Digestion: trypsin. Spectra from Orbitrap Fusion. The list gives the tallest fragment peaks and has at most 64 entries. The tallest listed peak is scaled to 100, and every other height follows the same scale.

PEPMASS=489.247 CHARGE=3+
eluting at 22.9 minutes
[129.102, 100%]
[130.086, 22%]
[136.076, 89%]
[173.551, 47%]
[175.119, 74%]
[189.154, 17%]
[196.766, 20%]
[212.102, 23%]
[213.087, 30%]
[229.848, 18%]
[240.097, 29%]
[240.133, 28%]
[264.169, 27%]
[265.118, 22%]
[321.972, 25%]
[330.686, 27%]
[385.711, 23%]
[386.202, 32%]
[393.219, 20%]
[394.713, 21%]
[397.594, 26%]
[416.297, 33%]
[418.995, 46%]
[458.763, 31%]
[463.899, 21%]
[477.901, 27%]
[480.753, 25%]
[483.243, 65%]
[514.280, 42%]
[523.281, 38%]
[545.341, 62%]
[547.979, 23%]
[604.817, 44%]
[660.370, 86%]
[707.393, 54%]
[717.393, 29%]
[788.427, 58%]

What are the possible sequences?
QEYEKQDELKR [0.99]

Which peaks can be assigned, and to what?
136.076 -> Imm-Y; 175.119 -> y1; 240.097 -> b2-H2O; 264.169 -> y4-H2O++; 330.686 -> y5++; 385.711 -> y6-H2O++; 386.202 -> y6-NH3++; 394.713 -> y6++; 416.297 -> y3; 458.763 -> y7++; 483.243 -> parent-H2O+++; 514.280 -> y8-H2O++; 523.281 -> y8++; 545.341 -> y4; 604.817 -> y9++; 660.370 -> y5; 788.427 -> y6

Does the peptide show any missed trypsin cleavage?
The count is 2, after K5 and K10.

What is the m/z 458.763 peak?
Ion: y7++. m/z: 458.763. Corresponds to the last 7 residues (KQDELKR), charge 2+.

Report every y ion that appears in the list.
y1, y3, y4, y5, y6, y7, y8 and y9.